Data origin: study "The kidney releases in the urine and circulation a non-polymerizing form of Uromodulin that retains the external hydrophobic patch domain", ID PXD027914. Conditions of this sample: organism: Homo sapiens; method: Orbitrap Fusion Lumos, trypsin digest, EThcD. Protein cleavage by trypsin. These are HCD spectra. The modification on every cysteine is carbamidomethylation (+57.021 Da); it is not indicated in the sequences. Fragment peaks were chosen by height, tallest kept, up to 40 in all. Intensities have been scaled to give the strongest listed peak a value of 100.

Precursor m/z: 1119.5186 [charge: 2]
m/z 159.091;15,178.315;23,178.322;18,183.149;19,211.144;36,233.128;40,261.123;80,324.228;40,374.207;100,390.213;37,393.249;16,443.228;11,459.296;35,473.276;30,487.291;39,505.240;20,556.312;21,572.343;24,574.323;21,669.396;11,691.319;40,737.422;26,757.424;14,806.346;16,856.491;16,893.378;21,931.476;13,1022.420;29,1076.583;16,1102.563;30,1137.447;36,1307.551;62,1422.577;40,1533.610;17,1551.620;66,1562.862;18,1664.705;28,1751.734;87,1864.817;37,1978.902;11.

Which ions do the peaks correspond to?
* 390.213 = y3
* 505.240 = y4
* 691.319 = y5
* 806.346 = y6
* 893.378 = y7
* 1022.420 = y8
* 1137.447 = y9
* 1307.551 = y11
* 1422.577 = y12
* 1551.620 = y13
* 1664.705 = y14
* 1751.734 = y15
* 1864.817 = y16
* 261.123 = b2
* 374.207 = b3
* 487.291 = b4
* 574.323 = b5
* 931.476 = b8
* 1533.610 = y13-H2O
* 556.312 = b5-H2O
* 669.396 = b6-H2O
* 233.128 = a2
* 459.296 = a4
* 183.149 = internal-PI-CO
* 211.144 = internal-PI
* 324.228 = internal-PII
* 159.091 = imm(W)

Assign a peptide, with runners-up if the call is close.
YPIISIEDGLDESDWDGWK
How sure: 0.99

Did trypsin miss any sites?
No, none.